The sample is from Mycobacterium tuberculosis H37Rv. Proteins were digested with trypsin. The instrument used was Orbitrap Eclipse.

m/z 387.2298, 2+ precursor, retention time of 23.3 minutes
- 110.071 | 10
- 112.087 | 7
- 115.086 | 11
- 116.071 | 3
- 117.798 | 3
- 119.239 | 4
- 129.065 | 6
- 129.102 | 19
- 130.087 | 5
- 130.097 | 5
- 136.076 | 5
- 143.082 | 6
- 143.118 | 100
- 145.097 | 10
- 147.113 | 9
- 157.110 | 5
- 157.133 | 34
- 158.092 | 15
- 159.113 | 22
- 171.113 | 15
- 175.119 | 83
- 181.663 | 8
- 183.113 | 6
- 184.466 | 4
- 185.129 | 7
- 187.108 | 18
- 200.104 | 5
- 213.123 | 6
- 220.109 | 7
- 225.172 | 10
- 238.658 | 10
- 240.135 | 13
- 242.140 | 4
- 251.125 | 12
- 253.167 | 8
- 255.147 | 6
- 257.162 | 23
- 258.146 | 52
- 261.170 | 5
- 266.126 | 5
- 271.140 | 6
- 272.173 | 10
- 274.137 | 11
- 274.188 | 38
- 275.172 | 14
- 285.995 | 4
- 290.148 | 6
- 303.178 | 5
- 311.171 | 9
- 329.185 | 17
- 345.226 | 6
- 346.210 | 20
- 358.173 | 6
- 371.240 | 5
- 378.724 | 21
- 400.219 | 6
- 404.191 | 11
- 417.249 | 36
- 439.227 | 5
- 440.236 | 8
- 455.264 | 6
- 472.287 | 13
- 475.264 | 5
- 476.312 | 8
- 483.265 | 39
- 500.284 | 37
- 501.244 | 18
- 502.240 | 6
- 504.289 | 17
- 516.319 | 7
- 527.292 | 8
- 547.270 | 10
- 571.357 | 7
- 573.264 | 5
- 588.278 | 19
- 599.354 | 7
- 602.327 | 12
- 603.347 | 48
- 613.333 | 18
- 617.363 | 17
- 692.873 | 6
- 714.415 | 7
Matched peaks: y1-H2O+ = 129.102, y1-NH3+ = 130.087, a2+ = 143.118, y1+ = 147.113, b2+ = 171.113, b3-H2O+ = 240.135, y2-H2O+ = 257.162, b3+ = 258.146, internal AAQ = 271.140, y2+ = 275.172, y3-NH3+ = 329.185, y3+ = 346.210, y4-NH3+ = 400.219, y4+ = 417.249, y5+ = 516.319, y6+ = 603.347
What it could be:
* AVSVAAQK (prob. 99%)
Monoisotopic mass: 772.4443 Da | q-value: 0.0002 | From protein: Conserved protein (Rv0078B, I6X8G2) | Measured neutral mass: 772.445 Da